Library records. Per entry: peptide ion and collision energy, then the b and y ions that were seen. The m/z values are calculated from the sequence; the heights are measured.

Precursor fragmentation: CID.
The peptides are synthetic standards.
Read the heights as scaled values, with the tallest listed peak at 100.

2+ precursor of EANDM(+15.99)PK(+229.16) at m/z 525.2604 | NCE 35
• 368.199 / 2 <y4 2+>
• 376.276 / 5 <y1>
• 425.221 / 8 <y5 2+>
• 430.157 / 3 <b4>
• 473.328 / 100 <y2>
• 577.192 / 12 <b5>
• 620.364 / 7 <y3>
• 735.391 / 3 <y4>

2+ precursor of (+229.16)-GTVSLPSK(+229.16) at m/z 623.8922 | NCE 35
• 287.192 / 4 <b1>
• 376.276 / 12 <y1>
• 388.239 / 13 <b2>
• 463.308 / 4 <y2>
• 487.308 / 21 <b3>
• 560.361 / 100 <y3>
• 574.340 / 33 <b4>
• 673.445 / 13 <y4>
• 687.424 / 47 <b5>
• 760.477 / 29 <y5>
• 859.545 / 11 <y6>
• 871.509 / 4 <b7>
• 960.593 / 5 <y7>

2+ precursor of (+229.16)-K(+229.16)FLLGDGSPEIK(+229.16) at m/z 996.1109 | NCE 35
• 376.276 / 16 <y1>
• 489.360 / 16 <y2>
• 566.860 / 4 <b6 2+>
• 587.428 / 12 <b1>
• 618.402 / 1 <y3>
• 638.887 / 2 <b8 2+>
• 715.455 / 28 <y4>
• 734.497 / 10 <b2>
• 751.935 / 8 <b10 2+>
• 802.487 / 3 <y5>
• 808.477 / 2 <b11 2+>
• 847.581 / 15 <b3>
• 859.509 / 91 <y6>
• 960.665 / 18 <b4>
• 974.536 / 6 <y7>
• 1017.686 / 3 <b5>
• 1031.557 / 17 <y8>
• 1132.713 / 100 <b6>
• 1144.641 / 9 <y9>
• 1189.734 / 4 <b7>
• 1257.725 / 7 <y10>
• 1276.767 / 20 <b8>
• 1404.794 / 15 <y11>
• 1502.862 / 17 <b10>
• 1615.946 / 15 <b11>

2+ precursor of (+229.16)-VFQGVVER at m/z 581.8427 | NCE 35
• 175.119 / 24 <y1>
• 251.653 / 4 <y4 2+>
• 304.162 / 4 <y2>
• 329.239 / 39 <b1>
• 403.230 / 7 <y3>
• 417.727 / 2 <y7 2+>
• 476.307 / 21 <b2>
• 502.298 / 4 <y4>
• 559.320 / 39 <y5>
• 604.366 / 18 <b3>
• 661.387 / 36 <b4>
• 687.378 / 19 <y6>
• 760.456 / 80 <b5>
• 834.447 / 100 <y7>
• 859.524 / 56 <b6>
• 988.567 / 91 <b7>

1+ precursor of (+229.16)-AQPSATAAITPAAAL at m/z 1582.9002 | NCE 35
• 613.351 / 5 <b4>
• 656.398 / 4 <y7>
• 684.388 / 12 <b5>
• 785.435 / 20 <b6>
• 856.473 / 37 <b7>
• 899.520 / 6 <y10>
• 927.510 / 74 <b8>
• 1040.594 / 100 <b9>
• 1141.641 / 100 <b10>
• 1154.642 / 5 <y13>
• 1238.694 / 1 <b11>
• 1282.700 / 1 <y14>
• 1309.731 / 16 <b12>
• 1380.768 / 28 <b13>
• 1451.806 / 29 <b14>

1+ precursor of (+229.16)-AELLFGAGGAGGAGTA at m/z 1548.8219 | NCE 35
• 430.250 / 7 <b2>
• 543.334 / 51 <b3>
• 618.284 / 2 <y9>
• 656.418 / 87 <b4>
• 746.343 / 4 <y11>
• 803.486 / 95 <b5>
• 860.508 / 83 <b6>
• 893.411 / 7 <y12>
• 931.545 / 100 <b7>
• 988.567 / 56 <b8>
• 1006.495 / 3 <y13>
• 1045.588 / 72 <b9>
• 1116.625 / 93 <b10>
• 1119.579 / 2 <y14>
• 1173.646 / 48 <b11>
• 1230.668 / 66 <b12>
• 1248.622 / 1 <y15>
• 1301.705 / 85 <b13>
• 1358.727 / 35 <b14>
• 1459.774 / 47 <b15>

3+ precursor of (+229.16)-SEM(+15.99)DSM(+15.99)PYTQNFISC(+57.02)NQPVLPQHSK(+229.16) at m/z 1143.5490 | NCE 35
• 376.276 / 8 <y1>
• 413.243 / 12 <y5 2+>
• 463.308 / 12 <y2>
• 469.785 / 12 <y6 2+>
• 567.845 / 27 <y8 2+>
• 600.367 / 19 <y3>
• 688.896 / 4 <y10 2+>
• 708.307 / 15 <b4>
• 795.339 / 8 <b5>
• 812.427 / 15 <y12 2+>
• 825.478 / 100 <y5>
• 868.969 / 4 <y13 2+>
• 938.562 / 27 <y6>
• 942.375 / 38 <b6>
• 999.525 / 12 <y15 2+>
• 1063.554 / 4 <y16 2+>
• 1114.078 / 4 <y17 2+>
• 1202.491 / 8 <b8>
• 1244.136 / 19 <y19 2+>
• 1303.538 / 4 <b9>
• 1361.170 / 23 <y21 2+>
• 1376.785 / 4 <y10>
• 1431.597 / 12 <b10>
• 1483.670 / 4 <b23 2+>
• 1527.186 / 4 <b24 2+>
• 1545.640 / 8 <b11>
• 1623.847 / 19 <y12>
• 1692.708 / 8 <b12>
• 1805.792 / 12 <b13>
• 1892.824 / 4 <b14>

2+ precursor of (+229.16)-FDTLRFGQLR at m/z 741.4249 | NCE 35
• 288.203 / 3 <y2>
• 377.239 / 14 <b1>
• 473.283 / 20 <y4>
• 492.266 / 100 <b2>
• 495.796 / 89 <y8 2+>
• 553.309 / 14 <y9 2+>
• 593.313 / 9 <b3>
• 597.827 / 11 <b8 2+>
• 620.352 / 26 <y5>
• 654.369 / 40 <b9 2+>
• 706.397 / 11 <b4>
• 862.498 / 9 <b5>
• 889.537 / 3 <y7>
• 990.584 / 60 <y8>
• 1009.567 / 6 <b6>
• 1066.588 / 6 <b7>
• 1105.611 / 9 <y9>
• 1194.647 / 6 <b8>
• 1307.731 / 31 <b9>